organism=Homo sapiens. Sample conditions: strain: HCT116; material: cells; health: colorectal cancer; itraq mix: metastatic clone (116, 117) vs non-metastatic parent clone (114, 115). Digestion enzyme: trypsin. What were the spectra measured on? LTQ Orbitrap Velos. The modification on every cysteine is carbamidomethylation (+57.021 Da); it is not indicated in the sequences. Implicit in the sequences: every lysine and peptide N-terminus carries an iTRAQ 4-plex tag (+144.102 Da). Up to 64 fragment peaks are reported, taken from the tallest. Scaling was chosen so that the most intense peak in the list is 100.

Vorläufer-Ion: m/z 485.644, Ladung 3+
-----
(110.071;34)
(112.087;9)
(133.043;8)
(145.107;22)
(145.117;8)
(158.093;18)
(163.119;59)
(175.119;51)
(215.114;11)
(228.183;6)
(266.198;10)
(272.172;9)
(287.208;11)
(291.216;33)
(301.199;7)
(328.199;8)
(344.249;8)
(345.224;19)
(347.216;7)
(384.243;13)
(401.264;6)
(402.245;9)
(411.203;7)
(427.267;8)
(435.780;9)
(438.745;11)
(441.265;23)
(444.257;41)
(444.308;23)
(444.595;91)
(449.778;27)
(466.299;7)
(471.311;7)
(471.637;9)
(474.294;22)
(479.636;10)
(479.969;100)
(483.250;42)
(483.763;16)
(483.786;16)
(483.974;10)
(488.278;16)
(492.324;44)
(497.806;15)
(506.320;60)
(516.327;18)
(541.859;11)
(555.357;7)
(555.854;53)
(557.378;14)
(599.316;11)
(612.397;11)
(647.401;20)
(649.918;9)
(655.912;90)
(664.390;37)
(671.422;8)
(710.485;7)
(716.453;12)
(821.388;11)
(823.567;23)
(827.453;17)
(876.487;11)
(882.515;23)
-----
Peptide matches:
  KRPNNLVIGR - secure, 99%
Calculated monoisotopic mass: 1453.9085 Da
Matched intensity: 36%
Bonds covered: 7 of 9
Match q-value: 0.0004
Protein: Ribosome production factor 2 homolog (RPF2, Q9H7B2)
Location: 98-107
Residues the ladder does not order: K1-R2, P3-N4
Annotation:
y1 +R 175.119
y3 +IG 345.224
y5 +LV 557.378
y6 +N 671.422
y8 +PN 882.515
b2 2+ +KR 287.208
b5 2+ +PNN 449.778
b6 2+ +L 506.320
b7 2+ +V 555.854
b8 2+ +I 612.397
y1-NH3 158.093
y2-NH3 215.114
y3-NH3 328.199
y4-NH3 427.267
b4-NH3 2+ 384.243
b5-NH3 2+ 441.265
b6-NH3 2+ 497.806
p-H2O 3+ 479.636
p-NH3 3+ 479.969
immonium R-NH3 112.087